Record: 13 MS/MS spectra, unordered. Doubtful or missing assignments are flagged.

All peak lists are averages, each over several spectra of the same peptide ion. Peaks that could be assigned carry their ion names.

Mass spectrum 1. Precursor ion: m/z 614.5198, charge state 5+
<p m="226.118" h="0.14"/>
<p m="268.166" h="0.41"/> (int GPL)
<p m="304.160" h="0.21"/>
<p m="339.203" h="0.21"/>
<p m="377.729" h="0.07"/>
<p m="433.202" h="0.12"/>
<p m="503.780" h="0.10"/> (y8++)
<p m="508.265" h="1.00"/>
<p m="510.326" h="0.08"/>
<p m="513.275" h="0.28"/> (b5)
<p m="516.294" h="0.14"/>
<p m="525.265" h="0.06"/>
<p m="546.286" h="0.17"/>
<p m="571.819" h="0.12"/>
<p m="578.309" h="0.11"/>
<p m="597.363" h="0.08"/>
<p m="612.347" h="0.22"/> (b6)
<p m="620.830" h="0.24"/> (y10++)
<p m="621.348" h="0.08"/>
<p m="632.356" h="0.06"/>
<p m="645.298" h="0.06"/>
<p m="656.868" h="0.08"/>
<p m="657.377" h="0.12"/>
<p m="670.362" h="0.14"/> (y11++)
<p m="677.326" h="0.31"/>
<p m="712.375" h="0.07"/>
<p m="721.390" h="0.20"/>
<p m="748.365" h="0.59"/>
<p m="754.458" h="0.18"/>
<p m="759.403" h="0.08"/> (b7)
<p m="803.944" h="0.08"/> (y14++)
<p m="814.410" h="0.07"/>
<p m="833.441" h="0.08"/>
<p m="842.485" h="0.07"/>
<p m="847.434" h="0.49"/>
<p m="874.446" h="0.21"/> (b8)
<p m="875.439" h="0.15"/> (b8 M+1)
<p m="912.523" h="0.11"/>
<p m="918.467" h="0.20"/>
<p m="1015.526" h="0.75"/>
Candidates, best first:
#1 IRAGDVFDPQTN[+0.9840]FGPLVSFPHRDNVLR - 90%
Theoretical neutral mass: 3067.5628 Da
Cleavages seen: 8 of 26
Protein match: Betaine aldehyde dehydrogenase (betB, P17445)

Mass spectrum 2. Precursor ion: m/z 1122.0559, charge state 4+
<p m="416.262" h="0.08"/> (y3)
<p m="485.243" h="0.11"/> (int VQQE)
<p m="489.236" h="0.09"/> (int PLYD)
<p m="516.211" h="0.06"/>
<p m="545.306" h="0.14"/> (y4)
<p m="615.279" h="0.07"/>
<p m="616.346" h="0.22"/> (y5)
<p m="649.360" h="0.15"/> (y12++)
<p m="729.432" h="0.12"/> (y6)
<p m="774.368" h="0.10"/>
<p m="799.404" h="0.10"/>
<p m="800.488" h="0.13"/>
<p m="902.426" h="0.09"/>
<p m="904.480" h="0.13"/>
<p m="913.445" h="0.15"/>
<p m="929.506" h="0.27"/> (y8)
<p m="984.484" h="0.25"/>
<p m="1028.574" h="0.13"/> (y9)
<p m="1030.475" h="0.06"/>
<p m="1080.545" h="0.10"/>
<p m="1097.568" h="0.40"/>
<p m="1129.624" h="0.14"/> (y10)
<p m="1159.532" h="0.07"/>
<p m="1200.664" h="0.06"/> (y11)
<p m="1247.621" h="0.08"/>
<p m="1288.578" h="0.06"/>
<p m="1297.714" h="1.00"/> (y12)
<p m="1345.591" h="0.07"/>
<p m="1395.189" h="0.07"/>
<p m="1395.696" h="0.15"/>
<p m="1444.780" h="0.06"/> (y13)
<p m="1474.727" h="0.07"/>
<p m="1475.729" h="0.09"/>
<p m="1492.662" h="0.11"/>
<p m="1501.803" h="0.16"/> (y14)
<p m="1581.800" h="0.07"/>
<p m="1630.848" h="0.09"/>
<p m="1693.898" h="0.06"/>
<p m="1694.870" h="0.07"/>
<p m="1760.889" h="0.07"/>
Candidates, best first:
#1 IAPASM[+15.9949]EVN[+0.9840]ALPSIADIPLYDADVQQEDGFPATVEALAEQIR - 75%
#2 IAPASMEVN[+0.9840]ALPSIADIP[+15.9949]LYDADVQQEDGFPATVEALAEQIR - 15%
Same sequence; the site is what is uncertain.

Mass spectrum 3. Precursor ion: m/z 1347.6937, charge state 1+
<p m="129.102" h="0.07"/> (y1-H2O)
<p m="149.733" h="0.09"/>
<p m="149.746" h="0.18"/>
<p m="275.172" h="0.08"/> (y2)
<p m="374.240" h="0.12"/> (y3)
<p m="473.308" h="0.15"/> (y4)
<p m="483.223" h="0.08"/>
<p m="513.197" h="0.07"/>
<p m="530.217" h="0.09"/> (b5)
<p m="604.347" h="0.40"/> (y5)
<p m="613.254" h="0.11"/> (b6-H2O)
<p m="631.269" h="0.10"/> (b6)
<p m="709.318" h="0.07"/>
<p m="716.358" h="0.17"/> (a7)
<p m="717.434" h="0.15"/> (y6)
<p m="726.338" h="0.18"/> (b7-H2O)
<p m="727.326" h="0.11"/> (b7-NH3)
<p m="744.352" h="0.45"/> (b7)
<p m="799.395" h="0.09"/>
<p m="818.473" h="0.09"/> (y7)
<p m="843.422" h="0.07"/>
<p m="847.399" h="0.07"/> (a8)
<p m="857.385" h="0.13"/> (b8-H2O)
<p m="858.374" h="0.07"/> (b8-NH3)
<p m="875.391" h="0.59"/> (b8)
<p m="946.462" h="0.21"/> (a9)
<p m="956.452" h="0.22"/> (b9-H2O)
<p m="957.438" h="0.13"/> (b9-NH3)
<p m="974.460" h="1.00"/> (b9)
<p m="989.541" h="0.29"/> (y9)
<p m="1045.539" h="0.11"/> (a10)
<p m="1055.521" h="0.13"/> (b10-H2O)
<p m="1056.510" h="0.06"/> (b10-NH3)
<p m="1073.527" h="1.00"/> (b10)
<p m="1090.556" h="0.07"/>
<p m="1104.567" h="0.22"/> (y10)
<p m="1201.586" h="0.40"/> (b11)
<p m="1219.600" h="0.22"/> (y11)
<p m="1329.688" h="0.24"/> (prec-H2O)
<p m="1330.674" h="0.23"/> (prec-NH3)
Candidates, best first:
#1 KDDGNTIMVVQK - 99%
Theoretical neutral mass: 1346.6864 Da
Cleavages seen: 10 of 11
Protein match: Outer membrane lipoprotein SlyB (slyB, P0A905)

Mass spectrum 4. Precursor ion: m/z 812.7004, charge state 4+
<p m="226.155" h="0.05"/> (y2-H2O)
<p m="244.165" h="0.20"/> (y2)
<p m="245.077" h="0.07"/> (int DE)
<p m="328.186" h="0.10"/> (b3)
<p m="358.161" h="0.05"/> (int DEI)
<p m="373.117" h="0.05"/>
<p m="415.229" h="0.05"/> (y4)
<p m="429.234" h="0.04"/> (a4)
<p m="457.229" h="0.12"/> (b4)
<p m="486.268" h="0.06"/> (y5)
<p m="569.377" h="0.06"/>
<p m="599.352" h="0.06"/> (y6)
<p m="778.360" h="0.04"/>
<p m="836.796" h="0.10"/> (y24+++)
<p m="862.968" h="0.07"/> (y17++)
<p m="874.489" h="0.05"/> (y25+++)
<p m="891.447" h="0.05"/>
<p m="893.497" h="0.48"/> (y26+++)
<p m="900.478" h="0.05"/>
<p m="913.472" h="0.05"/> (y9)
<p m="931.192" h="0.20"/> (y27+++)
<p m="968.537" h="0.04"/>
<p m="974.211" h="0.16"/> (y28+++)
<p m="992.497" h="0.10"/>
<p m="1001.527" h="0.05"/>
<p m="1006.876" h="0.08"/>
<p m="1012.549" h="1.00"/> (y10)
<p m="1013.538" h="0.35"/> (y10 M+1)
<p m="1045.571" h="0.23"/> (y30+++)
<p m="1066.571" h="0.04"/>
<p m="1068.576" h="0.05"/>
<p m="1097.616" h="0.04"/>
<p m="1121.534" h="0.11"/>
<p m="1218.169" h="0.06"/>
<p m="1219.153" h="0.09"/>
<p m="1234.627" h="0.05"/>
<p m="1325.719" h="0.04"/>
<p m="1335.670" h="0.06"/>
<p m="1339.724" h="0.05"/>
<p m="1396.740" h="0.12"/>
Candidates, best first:
#1 IVDEIGLPRGVFNLVLGRGETVGQELAGNPK - 90%
Theoretical neutral mass: 3246.7725 Da
Cleavages seen: 13 of 30
Protein match: Lactaldehyde dehydrogenase (aldA, P25553)

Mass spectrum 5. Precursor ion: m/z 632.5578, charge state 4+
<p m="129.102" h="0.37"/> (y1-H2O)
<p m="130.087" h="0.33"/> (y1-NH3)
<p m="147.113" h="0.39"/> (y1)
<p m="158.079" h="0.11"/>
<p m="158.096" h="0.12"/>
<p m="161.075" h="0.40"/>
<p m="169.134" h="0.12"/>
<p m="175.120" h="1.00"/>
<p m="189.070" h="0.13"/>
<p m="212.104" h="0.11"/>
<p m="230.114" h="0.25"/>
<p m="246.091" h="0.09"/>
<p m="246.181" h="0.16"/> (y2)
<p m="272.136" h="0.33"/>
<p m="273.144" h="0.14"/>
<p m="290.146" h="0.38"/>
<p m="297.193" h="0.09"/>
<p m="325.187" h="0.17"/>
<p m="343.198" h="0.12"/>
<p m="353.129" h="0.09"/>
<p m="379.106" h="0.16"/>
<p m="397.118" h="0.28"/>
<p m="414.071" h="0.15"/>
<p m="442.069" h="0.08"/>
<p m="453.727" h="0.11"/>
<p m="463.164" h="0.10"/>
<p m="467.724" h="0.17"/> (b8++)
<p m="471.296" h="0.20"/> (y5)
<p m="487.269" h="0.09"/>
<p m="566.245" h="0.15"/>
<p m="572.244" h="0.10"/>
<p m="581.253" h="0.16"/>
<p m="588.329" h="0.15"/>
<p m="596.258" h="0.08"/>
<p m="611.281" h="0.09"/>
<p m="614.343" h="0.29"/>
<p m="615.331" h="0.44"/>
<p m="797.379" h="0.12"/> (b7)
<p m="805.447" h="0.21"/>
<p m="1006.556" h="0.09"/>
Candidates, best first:
#1 IREDAPDHVMGSTTTGGETTPGAVK - 90%
Theoretical neutral mass: 2526.2020 Da
Cleavages seen: 5 of 24

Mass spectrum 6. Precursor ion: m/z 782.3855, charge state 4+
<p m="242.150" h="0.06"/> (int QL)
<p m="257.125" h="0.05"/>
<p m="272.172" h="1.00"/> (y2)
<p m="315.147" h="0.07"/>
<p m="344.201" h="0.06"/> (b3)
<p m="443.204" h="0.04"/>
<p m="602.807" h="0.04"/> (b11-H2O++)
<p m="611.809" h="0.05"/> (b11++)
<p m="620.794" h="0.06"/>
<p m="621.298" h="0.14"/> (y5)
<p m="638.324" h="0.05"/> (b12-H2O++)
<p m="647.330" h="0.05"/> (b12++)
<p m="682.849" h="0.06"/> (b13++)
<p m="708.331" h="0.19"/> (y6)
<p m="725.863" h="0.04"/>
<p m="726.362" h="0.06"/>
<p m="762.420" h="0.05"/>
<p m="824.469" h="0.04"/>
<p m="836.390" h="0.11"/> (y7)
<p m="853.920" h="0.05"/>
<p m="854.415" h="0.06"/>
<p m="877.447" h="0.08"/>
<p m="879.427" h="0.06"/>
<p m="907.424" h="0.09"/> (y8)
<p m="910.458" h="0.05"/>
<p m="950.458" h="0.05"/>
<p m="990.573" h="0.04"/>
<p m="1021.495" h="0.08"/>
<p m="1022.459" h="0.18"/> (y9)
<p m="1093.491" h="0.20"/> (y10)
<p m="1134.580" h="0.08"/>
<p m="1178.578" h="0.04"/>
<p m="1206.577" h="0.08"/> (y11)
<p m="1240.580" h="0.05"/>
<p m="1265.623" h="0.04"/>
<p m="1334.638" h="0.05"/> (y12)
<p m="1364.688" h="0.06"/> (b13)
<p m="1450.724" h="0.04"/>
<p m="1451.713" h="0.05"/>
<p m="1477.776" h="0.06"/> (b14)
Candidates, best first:
#1 IVMPPKPDENTAALWQ[+0.9840]QLADAQSSFDPR - 80%
#2 IVMPPKPDENTAALWQQ[+0.9840]LADAQSSFDPR - 15%
Same sequence; the site is what is uncertain.
Protein match: Curved DNA-binding protein (cbpA, P36659)

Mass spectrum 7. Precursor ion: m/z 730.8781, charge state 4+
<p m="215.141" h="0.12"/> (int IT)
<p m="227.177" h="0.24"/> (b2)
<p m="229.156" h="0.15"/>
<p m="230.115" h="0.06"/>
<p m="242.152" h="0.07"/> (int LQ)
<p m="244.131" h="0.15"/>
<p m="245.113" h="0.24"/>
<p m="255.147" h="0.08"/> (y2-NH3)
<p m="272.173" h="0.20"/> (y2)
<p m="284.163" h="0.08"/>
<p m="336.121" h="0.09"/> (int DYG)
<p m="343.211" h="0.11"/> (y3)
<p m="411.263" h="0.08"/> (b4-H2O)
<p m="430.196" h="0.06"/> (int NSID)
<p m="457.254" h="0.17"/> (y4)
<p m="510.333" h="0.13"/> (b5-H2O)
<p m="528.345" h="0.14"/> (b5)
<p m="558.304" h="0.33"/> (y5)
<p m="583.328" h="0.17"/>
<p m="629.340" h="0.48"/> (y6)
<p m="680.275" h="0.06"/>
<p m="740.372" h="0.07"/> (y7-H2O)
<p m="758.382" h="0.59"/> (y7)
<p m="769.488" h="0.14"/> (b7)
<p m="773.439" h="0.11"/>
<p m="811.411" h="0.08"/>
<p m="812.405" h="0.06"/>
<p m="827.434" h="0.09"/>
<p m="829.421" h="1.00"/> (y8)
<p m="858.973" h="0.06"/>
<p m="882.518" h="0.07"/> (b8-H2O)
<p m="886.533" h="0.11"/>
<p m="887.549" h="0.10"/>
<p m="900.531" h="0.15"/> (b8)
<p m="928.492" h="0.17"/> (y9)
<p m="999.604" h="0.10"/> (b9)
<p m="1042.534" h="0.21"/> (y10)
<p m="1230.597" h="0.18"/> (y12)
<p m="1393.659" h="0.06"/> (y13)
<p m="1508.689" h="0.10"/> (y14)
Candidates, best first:
#1 IITTVLQMVVNSIDYGMNVAEATNAPR - 99%
Theoretical neutral mass: 2919.4834 Da
Cleavages seen: 17 of 26

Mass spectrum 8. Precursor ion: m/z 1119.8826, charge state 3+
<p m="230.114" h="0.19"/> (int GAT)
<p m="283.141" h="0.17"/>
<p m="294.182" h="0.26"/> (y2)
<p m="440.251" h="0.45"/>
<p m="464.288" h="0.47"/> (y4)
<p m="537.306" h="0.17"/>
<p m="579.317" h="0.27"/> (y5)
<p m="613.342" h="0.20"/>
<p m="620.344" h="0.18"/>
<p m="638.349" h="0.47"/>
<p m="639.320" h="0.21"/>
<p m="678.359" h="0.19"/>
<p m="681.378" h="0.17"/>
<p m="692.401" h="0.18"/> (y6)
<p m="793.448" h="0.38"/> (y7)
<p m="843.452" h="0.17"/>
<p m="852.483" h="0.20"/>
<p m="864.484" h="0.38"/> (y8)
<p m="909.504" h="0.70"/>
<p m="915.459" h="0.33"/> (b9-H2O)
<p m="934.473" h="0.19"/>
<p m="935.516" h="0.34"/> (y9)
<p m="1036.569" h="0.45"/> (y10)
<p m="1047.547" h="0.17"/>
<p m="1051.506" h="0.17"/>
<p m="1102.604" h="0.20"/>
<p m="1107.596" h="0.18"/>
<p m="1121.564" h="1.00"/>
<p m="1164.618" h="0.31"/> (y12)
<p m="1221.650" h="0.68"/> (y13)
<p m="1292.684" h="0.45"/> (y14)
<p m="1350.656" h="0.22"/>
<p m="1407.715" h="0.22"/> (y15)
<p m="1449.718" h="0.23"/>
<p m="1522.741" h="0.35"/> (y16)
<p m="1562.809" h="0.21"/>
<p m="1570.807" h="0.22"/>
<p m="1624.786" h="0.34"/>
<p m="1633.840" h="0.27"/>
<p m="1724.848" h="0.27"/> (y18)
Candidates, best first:
#1 ITIGGQEAYLTSDGNLTTN[+0.9840]DAGGATAATLDGLFK - 85%
#2 other - 15%
Theoretical neutral mass: 3356.6260 Da
Cleavages seen: 14 of 33

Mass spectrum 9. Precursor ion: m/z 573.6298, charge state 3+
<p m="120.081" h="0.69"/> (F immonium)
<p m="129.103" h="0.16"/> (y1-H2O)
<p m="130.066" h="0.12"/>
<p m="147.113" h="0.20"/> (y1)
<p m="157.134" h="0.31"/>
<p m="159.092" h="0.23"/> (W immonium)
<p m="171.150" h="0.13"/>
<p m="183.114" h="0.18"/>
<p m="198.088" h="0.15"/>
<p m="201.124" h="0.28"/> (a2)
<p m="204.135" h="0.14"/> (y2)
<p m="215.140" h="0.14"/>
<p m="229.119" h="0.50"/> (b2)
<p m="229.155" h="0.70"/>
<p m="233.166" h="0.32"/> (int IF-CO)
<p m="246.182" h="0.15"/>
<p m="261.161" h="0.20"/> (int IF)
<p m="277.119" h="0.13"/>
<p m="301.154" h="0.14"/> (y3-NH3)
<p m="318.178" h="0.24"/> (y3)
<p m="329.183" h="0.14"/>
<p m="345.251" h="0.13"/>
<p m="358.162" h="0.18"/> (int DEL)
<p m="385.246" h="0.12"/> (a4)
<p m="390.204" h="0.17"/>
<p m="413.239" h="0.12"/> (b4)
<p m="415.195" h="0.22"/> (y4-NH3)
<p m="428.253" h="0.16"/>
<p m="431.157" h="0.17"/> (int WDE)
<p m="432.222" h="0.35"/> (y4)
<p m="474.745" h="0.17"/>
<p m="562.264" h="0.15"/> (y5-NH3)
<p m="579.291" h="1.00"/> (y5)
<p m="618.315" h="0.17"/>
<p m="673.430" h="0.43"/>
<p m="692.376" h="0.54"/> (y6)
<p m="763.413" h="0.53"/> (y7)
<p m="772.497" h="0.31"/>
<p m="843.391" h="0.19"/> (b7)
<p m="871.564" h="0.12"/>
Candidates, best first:
#1 IDAIWDELAIFNNGK - 99%
Theoretical neutral mass: 1717.8675 Da
Cleavages seen: 10 of 14
Protein match: 3-octaprenyl-4-hydroxybenzoate carboxy-lyase (ubiD, P0AAB4)

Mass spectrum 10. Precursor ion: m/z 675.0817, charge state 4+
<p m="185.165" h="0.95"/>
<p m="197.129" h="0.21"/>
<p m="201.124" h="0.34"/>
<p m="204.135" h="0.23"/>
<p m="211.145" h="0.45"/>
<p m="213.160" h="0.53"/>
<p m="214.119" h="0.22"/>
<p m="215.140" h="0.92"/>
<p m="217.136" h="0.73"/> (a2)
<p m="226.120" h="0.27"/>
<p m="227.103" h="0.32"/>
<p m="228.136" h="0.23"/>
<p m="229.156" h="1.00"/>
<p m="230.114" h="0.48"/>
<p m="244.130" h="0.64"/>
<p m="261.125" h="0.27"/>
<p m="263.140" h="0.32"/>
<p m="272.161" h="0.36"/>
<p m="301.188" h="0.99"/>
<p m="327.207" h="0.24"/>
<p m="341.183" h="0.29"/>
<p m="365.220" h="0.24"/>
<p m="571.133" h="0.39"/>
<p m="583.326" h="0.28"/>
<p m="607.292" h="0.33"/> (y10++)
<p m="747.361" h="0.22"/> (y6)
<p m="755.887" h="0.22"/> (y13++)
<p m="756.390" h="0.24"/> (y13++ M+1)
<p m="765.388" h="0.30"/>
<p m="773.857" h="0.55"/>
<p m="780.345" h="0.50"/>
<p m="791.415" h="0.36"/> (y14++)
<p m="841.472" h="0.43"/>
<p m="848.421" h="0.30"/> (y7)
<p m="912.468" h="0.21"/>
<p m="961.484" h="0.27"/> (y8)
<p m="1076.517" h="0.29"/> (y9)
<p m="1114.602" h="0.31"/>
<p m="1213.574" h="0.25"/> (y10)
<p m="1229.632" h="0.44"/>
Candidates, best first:
#1 IMNTN[+0.9840]GAGDGALAALLHDITANSYHR - 75%
#2 IMN[+0.9840]TNGAGDGALAALLHDITANSYHR - 15%
Same sequence; the site is what is uncertain.
Protein match: Guanosine-inosine kinase (gsk, P0AEW6)

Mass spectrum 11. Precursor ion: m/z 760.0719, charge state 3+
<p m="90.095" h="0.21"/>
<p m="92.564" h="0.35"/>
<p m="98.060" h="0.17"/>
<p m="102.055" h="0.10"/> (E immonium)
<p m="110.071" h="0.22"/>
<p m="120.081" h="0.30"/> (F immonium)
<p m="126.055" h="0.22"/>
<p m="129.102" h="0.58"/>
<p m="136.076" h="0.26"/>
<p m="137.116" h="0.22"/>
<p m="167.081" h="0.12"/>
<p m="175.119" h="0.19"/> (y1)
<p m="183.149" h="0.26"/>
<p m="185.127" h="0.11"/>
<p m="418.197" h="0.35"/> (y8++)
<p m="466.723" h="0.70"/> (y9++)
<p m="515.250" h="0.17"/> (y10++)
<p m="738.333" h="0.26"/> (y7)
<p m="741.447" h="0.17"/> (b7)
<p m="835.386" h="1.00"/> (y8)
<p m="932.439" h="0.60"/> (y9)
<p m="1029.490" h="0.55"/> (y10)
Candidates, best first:
#1 IKLSGELPSPLNPPPGCAFNAR - 90%
Theoretical neutral mass: 2277.1940 Da
Cleavages seen: 6 of 21
Protein match: Dipeptide transport ATP-binding protein DppF (dppF, P37313)

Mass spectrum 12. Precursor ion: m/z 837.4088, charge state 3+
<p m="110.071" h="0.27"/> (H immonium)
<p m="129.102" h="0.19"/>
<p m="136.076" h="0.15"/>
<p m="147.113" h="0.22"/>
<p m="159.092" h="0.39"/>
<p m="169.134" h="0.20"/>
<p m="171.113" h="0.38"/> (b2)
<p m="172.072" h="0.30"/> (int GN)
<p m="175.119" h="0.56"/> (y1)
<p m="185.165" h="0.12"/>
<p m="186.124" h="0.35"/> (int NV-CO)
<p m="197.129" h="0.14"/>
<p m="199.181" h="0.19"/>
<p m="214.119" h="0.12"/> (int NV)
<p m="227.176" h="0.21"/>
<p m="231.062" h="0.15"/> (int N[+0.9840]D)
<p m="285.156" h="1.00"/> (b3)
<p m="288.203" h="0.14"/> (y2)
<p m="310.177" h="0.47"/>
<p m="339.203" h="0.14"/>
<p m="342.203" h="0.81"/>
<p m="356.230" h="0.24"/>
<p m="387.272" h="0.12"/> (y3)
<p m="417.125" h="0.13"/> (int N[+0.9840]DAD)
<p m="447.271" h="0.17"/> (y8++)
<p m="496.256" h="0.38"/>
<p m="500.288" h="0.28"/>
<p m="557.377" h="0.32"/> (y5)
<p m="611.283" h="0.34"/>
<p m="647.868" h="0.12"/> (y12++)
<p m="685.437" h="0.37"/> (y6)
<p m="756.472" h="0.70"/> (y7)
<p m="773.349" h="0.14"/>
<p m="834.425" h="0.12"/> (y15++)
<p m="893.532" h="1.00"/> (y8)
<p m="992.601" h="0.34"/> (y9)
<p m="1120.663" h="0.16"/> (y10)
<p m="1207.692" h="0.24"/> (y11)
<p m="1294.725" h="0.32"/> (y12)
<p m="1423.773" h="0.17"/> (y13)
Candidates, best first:
#1 IGNVGTN[+0.9840]DADEESSQVHAQGLVIR - 95%
Theoretical neutral mass: 2509.2045 Da
Cleavages seen: 15 of 23
Protein match: Carbamoyl phosphate synthase small chain (carA, P0A6F1)

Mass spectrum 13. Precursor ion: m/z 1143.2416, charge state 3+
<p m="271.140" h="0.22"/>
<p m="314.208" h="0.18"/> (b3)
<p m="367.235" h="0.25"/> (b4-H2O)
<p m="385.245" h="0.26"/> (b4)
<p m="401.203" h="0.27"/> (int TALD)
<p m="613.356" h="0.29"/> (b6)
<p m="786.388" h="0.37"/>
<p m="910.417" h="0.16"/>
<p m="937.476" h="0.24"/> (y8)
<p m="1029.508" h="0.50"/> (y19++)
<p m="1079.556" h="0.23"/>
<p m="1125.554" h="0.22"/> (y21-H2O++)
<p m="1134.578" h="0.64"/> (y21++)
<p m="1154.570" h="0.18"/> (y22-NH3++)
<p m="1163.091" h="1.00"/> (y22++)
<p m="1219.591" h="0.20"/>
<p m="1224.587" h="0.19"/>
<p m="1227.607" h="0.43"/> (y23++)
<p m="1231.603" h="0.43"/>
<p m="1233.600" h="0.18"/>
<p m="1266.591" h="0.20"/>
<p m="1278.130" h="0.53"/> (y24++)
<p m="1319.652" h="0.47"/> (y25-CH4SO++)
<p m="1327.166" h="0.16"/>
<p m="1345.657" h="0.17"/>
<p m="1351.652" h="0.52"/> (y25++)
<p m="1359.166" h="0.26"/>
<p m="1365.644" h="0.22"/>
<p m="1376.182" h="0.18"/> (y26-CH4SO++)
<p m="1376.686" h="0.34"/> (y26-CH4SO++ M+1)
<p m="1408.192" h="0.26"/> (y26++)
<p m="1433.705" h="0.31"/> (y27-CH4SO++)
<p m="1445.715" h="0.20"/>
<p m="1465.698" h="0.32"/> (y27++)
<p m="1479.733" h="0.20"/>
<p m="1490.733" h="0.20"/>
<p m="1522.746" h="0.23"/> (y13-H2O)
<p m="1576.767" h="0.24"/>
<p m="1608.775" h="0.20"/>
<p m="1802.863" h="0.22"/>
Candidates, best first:
#1 IVTALDIM[+15.9949]TEGPLGGAAFNNEFGRPALNGYFR - 90%
Theoretical neutral mass: 3426.7031 Da
Cleavages seen: 11 of 31
Protein match: Phosphoribosylformylglycinamidine synthase (purL, P15254)

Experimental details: This one is from Escherichia coli. The peptide ions were fragmented by HCD.